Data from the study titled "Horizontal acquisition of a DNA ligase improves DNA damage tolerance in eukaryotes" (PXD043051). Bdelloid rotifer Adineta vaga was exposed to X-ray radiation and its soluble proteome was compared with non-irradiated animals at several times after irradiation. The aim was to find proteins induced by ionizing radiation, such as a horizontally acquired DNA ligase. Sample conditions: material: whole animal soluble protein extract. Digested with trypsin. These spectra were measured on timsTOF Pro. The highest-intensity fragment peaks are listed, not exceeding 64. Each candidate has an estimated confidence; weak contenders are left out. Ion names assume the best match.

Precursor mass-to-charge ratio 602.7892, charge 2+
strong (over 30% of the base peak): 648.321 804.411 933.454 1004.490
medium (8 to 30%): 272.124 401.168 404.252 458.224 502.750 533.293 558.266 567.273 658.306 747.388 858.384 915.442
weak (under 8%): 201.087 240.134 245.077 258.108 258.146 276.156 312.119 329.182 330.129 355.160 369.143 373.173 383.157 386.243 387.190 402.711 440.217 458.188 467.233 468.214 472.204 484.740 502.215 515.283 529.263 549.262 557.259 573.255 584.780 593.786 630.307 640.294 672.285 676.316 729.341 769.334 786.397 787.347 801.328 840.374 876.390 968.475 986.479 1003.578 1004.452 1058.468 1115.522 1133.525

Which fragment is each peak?
b2 (201.087); internal DE (245.077); internal AEG (258.108); y2-H2O (258.146); b3 (272.124); y2 (276.156); internal EAE-H2O (312.119); internal EAE (330.129); a4 (373.173); b4-H2O (383.157); y3-H2O (386.243); internal EKE (387.190); b4 (401.168); y7 2+ (402.711); y3 (404.252); b5 (458.188); y8-H2O 2+ (458.224); y8 2+ (467.233); internal DEKE (502.215); y9 2+ (502.750); y4-H2O (515.283); a6 (529.263); y4 (533.293); b6 (557.259); y10-H2O 2+ (558.266); y10 2+ (567.273); parent-H2O 2+ (593.786); y5-H2O (630.307); y5 (648.321); b7 (672.285); y6 (747.388); y7-H2O (786.397); b8 (801.328); y7 (804.411); y8-H2O (915.442); y8 (933.454); y9-H2O (986.479); y9 (1004.490); b10 (1058.468); y10-H2O (1115.522); y10 (1133.525)

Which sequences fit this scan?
{"AEAEGVDEKEK": "near certain"}

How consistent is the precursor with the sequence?
+1.6 ppm, based on a calculated m/z of 602.7882.

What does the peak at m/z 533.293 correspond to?
m/z 533.293 is due to y4, that is, the last 4 residues (EKEK), charge 1+.

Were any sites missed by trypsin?
Yes: after K9 (1 in all).

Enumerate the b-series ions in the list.
b2, b3, b4, b5, b6, b7, b8 and b10.